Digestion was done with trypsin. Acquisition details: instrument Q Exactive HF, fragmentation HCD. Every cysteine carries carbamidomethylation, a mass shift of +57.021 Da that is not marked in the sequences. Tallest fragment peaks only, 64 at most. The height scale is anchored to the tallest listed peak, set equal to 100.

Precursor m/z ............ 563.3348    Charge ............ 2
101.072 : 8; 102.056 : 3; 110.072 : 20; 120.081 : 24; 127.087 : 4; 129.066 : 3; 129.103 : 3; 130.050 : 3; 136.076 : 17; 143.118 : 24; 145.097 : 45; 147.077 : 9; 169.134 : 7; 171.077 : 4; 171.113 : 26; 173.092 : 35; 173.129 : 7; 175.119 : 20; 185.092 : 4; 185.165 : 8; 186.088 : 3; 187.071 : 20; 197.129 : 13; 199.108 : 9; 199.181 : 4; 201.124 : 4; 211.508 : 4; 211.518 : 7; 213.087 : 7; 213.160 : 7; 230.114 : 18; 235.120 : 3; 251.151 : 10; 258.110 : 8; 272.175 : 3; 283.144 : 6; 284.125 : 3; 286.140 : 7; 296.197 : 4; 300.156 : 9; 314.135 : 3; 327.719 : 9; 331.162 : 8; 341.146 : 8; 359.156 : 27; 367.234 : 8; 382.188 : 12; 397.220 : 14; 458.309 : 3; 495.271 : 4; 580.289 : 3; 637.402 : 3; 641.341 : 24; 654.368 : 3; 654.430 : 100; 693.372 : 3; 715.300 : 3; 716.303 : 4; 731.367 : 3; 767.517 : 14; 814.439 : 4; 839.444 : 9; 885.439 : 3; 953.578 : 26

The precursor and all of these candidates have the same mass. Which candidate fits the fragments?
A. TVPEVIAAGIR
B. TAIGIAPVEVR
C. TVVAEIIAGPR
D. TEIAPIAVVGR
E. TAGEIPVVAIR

E
b and y ions matched in the spectrum: 2 for A, 3 for B, 3 for C, 1 for D and 9 for E.

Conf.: 99%
Annotation: 101.072 [internal AG-CO], 102.056 [immonium E], 129.066 [internal AG], 143.118 [internal VA-CO], 145.097 [a2], 169.134 [internal PV-CO], 171.113 [internal VA], 173.092 [b2], 175.119 [y1], 187.071 [internal GE], 197.129 [internal PV], 230.114 [b3], 258.110 [internal AGE], 296.197 [internal PVV], 300.156 [internal GEI], 327.719 [y6++], 331.162 [a4], 341.146 [b4-H2O], 359.156 [b4], 367.234 [internal PVVA], 458.309 [y4], 637.402 [y6-NH3], 654.430 [y6], 767.517 [y7], 953.578 [y9]